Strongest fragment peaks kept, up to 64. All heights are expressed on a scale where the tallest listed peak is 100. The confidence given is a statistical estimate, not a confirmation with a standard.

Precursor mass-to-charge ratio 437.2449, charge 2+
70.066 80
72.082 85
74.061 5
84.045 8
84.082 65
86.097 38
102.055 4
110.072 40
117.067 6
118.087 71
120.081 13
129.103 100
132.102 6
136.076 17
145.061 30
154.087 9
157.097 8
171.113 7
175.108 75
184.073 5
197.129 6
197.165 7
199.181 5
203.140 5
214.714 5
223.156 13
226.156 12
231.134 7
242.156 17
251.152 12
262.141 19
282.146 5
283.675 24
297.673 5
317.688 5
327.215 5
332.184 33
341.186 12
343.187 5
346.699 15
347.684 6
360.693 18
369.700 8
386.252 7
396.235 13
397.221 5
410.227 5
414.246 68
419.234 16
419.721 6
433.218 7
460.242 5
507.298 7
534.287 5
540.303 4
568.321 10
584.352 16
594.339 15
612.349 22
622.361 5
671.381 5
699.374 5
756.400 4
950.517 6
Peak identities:
mz,ion
72.08,V immonium
70.07,P immonium
175.11,y2
118.09,y1
414.25,b4
145.06,int(SG)
612.35,b6
262.14,y3
584.35,a6
594.34,b6-H2O
396.24,b4-H2O
341.19,b7-H2O++
157.10,y2-H2O
369.70,b8-H2O++
386.25,a4
171.11,int(VA)
117.07,int(SG-CO)
397.22,b4-NH3
327.22,b3
671.38,a7
699.37,b7
297.67,b6-H2O++
460.24,y5
74.06,T immonium
756.40,b8
Shortlist:
#1 RVASPTSGV, probability 99%
Formula: C36H64N12O13
Calculated monoisotopic mass: 872.4716 Da
Precursor error: +4.2 ppm
Share of listed intensity explained: 50%
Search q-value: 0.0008
Observed mass: 872.475 Da

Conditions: Source species: Homo sapiens. Sample conditions: extract: MHC class I immunoprecipitated peptides. Measurement was carried out with no protease digestion. The peptides were measured on orbitrap.